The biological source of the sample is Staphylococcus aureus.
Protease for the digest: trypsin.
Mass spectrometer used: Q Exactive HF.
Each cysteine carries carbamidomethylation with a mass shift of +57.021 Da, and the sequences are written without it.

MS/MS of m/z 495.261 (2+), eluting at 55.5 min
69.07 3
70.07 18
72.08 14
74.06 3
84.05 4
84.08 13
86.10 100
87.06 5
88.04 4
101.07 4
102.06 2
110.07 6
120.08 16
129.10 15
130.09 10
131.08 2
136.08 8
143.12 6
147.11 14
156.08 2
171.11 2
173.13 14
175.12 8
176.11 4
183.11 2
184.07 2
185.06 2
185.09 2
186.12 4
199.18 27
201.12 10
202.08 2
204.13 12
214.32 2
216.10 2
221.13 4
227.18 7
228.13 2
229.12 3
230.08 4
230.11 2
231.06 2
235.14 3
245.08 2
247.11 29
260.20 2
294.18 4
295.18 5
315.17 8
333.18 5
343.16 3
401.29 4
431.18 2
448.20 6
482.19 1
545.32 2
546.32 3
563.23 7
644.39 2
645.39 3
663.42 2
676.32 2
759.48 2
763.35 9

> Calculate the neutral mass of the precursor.
By the relation M = (m/z − 1.00728) × 2, M is 988.507 Da.

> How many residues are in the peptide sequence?
Residue count: 9.

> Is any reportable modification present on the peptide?
No, there is none to report.

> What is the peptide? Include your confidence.
ILSIDDEGK - almost certain

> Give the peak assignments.
ion	m/z
E-H2O immonium	84.05
K-NH3 immonium	84.08
L/I immonium	86.10
D immonium	88.04
E immonium	102.06
y1-H2O	129.10
y1-NH3	130.09
y1	147.11
int(LS-CO)	173.13
int(LS-H2O)	183.11
y2-H2O	186.12
a2	199.18
int(LS)	201.12
y2	204.13
b2	227.18
int(ID)	229.12
int(DD)	231.06
int(DE)	245.08
y3-H2O	315.17
y3	333.18
y4-NH3	431.18
y4	448.20
y5	563.23
y6	676.32
y7	763.35

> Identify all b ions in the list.
b2.

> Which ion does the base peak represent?
The peak at m/z 86.10 is assigned to L/I immonium, which represents the immonium ion of leucine or isoleucine.

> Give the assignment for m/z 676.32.
m/z 676.32 is due to y6, that is, the last 6 residues (IDDEGK), charge 1+.

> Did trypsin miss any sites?
No missed cleavages.